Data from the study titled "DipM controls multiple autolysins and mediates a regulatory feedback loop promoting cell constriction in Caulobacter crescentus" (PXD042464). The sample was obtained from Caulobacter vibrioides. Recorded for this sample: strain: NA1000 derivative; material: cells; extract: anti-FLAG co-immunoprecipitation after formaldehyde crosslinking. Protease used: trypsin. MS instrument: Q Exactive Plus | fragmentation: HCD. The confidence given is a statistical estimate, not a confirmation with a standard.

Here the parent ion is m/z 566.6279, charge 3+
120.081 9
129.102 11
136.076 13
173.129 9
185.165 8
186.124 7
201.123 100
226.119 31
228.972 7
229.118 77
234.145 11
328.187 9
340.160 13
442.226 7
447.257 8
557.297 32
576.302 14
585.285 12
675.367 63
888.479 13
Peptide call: DLVEGAPQNVVENVSK - 0.99
Modifications: none
Monoisotopic mass: 1696.8632 Da
Precursor mass error: -0.8 ppm
Bonds covered: 8 of 15
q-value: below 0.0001
Protein's organism: Caulobacter vibrioides
Peak assignments: 234.145 [y2]; 447.257 [y4]; 576.302 [y5]; 675.367 [y6]; 888.479 [y8]; 557.297 [y10++]; 229.118 [b2]; 328.187 [b3]; 585.285 [b6]; 129.102 [y1-H2O]; 201.123 [a2]; 226.119 [PQ internal]; 340.160 [PQN internal]